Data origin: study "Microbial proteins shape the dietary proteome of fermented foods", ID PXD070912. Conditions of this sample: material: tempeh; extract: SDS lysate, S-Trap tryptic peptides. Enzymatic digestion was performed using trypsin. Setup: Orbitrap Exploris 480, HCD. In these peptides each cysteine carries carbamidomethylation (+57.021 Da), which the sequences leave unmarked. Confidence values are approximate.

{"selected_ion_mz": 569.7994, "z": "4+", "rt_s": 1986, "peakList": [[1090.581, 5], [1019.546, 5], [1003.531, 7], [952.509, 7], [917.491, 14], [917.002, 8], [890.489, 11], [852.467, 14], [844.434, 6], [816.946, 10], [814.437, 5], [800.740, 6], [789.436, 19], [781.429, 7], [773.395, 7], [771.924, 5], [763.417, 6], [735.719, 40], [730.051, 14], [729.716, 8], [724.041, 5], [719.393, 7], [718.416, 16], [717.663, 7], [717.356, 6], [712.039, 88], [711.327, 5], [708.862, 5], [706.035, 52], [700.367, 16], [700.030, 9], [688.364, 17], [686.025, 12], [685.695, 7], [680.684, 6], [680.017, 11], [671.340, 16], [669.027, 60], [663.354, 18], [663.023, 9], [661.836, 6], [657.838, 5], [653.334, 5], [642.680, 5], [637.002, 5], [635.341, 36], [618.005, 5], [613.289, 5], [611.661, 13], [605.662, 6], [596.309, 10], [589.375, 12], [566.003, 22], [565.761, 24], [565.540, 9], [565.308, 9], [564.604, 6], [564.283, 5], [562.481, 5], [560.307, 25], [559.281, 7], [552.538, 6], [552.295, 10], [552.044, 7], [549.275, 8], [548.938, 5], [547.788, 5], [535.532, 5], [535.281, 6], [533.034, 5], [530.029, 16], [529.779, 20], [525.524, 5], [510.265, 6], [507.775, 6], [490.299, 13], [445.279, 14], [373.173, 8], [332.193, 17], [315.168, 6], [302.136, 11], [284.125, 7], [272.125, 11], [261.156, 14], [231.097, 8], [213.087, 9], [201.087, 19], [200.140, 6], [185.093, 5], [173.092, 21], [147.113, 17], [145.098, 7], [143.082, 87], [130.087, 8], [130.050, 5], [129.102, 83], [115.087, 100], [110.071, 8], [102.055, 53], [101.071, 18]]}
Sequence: AAETAEAAKNKTAETAEVTKNK
Confidence in the match: very high
Molecular formula: C94H162N28O37; Precursor mass error: +1.3 ppm; Bonds covered: 18 of 21; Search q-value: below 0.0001; Observed mass: 2275.168 Da
Ions assigned: a2 at 115.087; y20^3+ at 712.039; b2 at 143.082; y1-H2O at 129.102; y19^3+ at 669.027; immonium E at 102.055; y21^3+ at 735.719; y18^3+ at 635.341; int TA at 173.092; y7 at 789.436; int AE at 201.087; y1 at 147.113; y6 at 718.416; y16^2+ at 852.467; y2 at 261.156; y17^3+ at 611.661; y4 at 490.299; y5 at 589.375; b3 at 272.125; int AET at 302.136; y8 at 890.489; y11^2+ at 596.309; y15^2+ at 816.946; y21^4+ isotope at 552.295; int ET-H2O at 213.087; precursor-NH3^4+ at 565.540; int ET at 231.097; y17^2+ at 917.002; b4 at 373.173; y1-NH3 at 130.087; y18^2+ at 952.509; y21^4+ at 552.044; y14^2+ at 781.429; int AET-H2O at 284.125; int TA-CO at 145.098; int AK at 200.140; y9^2+ at 510.265; y10 at 1090.581; y13-NH3^2+ at 708.862; y9 at 1019.546